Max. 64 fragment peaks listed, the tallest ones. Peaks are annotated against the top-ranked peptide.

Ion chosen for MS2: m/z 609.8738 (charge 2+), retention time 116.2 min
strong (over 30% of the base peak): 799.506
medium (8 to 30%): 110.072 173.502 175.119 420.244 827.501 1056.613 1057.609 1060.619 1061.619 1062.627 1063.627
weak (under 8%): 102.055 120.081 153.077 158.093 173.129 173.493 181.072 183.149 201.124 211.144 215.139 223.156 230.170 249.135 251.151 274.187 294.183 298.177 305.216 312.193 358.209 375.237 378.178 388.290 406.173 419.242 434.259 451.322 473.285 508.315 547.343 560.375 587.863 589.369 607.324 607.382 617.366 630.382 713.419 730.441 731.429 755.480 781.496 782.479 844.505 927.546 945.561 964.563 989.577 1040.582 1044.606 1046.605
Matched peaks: [(175.119, "y1"), (274.187, "y2"), (375.237, "y3"), (589.369, "y5"), (799.506, "y7"), (420.244, "b1"), (630.382, "b3"), (731.429, "b4"), (844.505, "b5"), (945.561, "b6"), (158.093, "y1-NH3"), (358.209, "y3-NH3"), (781.496, "y7-H2O"), (782.479, "y7-NH3"), (713.419, "b4-H2O"), (927.546, "b6-H2O"), (173.129, "int TV-CO"), (183.149, "int PL-CO"), (201.124, "int TV"), (211.144, "int PL"), (215.139, "int LT"), (294.183, "int PLT-H2O"), (312.193, "int PLT"), (305.216, "tag ion")]
Leading candidate: (tmtpro)-DPLTITVR
Posterior probability: 0.99
Mods: a TMTpro tag on the N-terminus
Calculated monoisotopic mass: 1217.7304 Da
Explained intensity: 51%
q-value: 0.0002
Species: Bos taurus
Observed mass: 1217.733 Da

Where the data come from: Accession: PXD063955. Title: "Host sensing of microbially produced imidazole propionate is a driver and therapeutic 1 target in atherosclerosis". The sample was prepared from Mus musculus. The proteins had been digested by trypsin. Mass spectrometer: Orbitrap Fusion. Fragmentation method: HCD.